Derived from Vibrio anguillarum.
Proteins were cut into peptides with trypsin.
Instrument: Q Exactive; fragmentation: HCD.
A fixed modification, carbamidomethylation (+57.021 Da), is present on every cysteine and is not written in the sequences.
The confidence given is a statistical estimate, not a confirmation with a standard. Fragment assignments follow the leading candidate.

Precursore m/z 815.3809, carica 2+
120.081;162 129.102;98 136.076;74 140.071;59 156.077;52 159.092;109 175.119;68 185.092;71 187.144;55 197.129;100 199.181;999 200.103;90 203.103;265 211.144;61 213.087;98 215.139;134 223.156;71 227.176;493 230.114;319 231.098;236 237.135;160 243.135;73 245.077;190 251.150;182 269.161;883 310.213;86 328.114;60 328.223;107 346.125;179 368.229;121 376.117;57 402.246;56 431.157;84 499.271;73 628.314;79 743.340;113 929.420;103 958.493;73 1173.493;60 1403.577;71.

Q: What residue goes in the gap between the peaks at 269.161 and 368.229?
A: With a residue mass of 99.068, valine (V) matches the gap of 99.068.

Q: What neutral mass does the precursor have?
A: It comes to 1628.747 Da, via (m/z − 1.00728) × 2.

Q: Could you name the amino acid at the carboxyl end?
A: L/I, that is, leucine or isoleucine.

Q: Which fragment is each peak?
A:
269.161,y2 +HL
368.229,y3 +V
499.271,y4 +M
628.314,y5 +E
743.340,y6 +D
929.420,y7 +W
1173.493,y9 +DE
1403.577,y11 +TE
227.176,b2 +LL
328.223,b3 +T
251.150,y2-H2O
310.213,b3-H2O
199.181,a2
187.144,internal LT-CO
197.129,internal LT-H2O
203.103,internal TE-CO
213.087,internal TE-H2O
215.139,internal LT
231.098,internal TE
237.135,internal VH
245.077,internal ED
328.114,internal TED-H2O
346.125,internal TED
376.117,internal DEM
431.157,internal DEW
159.092,immonium W

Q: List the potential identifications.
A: LLTEDEWDEMVHL (99%)

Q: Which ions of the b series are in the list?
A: b2 and b3.

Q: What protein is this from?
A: Chemotaxis protein CheW (DYL72_02855, A0A191W5A2), residues 152 to 164.

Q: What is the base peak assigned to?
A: The peak at m/z 199.181 is the ion a2, which here means the first 2 residues (LL), charge 1+, minus CO.